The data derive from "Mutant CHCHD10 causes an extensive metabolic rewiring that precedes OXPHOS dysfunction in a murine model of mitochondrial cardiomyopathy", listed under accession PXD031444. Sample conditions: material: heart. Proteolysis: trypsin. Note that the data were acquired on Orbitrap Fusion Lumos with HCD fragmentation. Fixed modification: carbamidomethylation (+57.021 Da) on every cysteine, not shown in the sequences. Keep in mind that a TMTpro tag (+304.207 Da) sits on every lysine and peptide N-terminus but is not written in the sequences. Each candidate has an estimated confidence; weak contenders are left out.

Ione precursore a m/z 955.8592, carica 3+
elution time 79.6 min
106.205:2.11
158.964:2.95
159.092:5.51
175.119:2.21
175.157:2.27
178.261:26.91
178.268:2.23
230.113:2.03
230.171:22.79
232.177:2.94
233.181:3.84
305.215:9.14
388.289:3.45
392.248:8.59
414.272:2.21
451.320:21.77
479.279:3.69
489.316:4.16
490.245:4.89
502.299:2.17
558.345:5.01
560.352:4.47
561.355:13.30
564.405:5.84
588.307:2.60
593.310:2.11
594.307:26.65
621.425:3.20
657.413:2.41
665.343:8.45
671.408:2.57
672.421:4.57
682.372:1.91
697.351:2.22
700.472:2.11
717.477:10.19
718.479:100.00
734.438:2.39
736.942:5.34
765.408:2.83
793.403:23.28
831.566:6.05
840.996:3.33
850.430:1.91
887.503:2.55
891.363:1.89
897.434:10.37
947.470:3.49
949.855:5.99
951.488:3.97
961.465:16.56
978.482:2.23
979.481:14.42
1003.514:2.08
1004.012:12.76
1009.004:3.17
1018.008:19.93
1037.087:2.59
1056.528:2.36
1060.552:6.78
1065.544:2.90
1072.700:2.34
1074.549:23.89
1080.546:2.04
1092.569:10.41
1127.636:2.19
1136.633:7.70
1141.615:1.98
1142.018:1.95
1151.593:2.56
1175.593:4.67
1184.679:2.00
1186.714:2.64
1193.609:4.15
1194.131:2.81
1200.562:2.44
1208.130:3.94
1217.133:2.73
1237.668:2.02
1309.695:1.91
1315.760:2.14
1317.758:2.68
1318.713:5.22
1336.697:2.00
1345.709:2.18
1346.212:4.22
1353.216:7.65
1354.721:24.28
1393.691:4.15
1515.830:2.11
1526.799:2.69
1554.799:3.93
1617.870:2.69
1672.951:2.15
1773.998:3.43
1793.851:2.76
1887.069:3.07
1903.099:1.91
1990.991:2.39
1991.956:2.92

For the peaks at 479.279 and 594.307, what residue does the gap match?
Peak-to-peak difference 115.028; matches aspartate (D), residue mass 115.027.

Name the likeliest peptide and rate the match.
SSDAQWLTAEERDQLIPGLK (confidence 99%)

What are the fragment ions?
159.092 -> Imm-W, 305.215 -> whole tag, 392.248 -> b1+, 451.320 -> y1+, 479.279 -> b2+, 564.405 -> y2+, 594.307 -> b3+, 621.425 -> y3+, 665.343 -> b4+, 672.421 -> y9++, 700.472 -> y4-H2O+, 718.479 -> y4+, 736.942 -> y10++, 765.408 -> a5+, 793.403 -> b5+, 831.566 -> y5+, 887.503 -> y13++, 897.434 -> b13++, 949.855 -> p-H2O+++, 951.488 -> a6+, 961.465 -> b14++, 979.481 -> b6+, 1009.004 -> b15-H2O++, 1018.008 -> b15++, 1037.087 -> y15++, 1065.544 -> b16-H2O++, 1072.700 -> y7+, 1074.549 -> b16++, 1092.569 -> b7+, 1127.636 -> y17-H2O++, 1136.633 -> y17++, 1151.593 -> b18++, 1175.593 -> b8-H2O+, 1193.609 -> b8+, 1208.130 -> b19++, 1237.668 -> y19++, 1393.691 -> b10+, 1672.951 -> y12+, 1773.998 -> y13+, 1793.851 -> b13+

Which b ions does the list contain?
b1, b2, b3, b4, b5, b6, b7, b8, b10, b13, b14, b15, b16, b18 and b19.

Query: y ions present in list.
y1, y2, y3, y4, y5, y7, y9, y10, y12, y13, y15, y17 and y19.

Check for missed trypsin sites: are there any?
1, on the C-terminal side of R12.

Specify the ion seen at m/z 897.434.
Ion b13++ is the peak at m/z 897.434: the first 13 residues (SSDAQWLTAEERD), charge 2+.